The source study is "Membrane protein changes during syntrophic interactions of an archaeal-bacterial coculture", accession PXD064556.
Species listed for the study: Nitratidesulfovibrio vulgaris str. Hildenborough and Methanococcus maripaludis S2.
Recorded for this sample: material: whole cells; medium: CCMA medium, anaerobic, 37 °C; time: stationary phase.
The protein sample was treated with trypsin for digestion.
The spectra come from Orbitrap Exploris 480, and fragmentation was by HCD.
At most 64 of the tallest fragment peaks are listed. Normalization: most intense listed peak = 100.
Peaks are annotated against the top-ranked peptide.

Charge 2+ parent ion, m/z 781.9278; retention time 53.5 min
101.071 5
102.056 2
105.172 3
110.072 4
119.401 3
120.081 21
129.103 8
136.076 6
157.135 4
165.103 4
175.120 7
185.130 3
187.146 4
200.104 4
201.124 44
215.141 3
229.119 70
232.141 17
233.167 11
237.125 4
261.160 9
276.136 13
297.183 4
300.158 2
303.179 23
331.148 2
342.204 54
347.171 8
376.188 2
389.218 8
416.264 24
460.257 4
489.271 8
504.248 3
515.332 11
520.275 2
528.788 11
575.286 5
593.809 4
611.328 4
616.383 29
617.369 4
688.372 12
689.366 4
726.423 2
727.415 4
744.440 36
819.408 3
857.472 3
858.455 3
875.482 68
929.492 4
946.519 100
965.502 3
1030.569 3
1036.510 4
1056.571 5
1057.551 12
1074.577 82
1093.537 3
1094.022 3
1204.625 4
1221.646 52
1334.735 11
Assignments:
946.519 y9
1074.577 y10
229.119 b2
875.482 y8
342.204 b3
1221.646 y11
201.124 a2
744.440 y7
616.383 y6
416.264 y4
303.179 y3
120.081 imm F
232.141 y2
276.136 internal FQ
1057.551 y10-NH3
688.372 b6
515.332 y5
1334.735 y12
233.167 internal LF-CO
528.788 y10-H2O(2+)
261.160 internal LF
489.271 b4
347.171 internal FQA
389.218 internal LFQ
175.120 y1
101.071 imm Q
1056.571 y10-H2O
727.415 y7-NH3
611.328 y11(2+)
1204.625 y11-NH3
929.492 y9-NH3
460.257 internal LFQA
200.104 internal QA
157.135 internal LA-CO
819.408 b7
185.130 internal LA
858.455 y8-NH3
857.472 y8-H2O
726.423 y7-H2O
331.148 internal QAM
Candidates:
1. DILFQAMQTVLAGR, almost certain, 99%
PTMs: none
Chemical formula: C69H115N19O20S
Mass error: +7.9 ppm
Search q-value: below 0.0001
Protein: DNA-binding response regulator, LuxR family (DVU_2577, Q728M6)
Taxon: Nitratidesulfovibrio vulgaris
Observed mass: 1561.841 Da
Order not shown by the fragments: D1-I2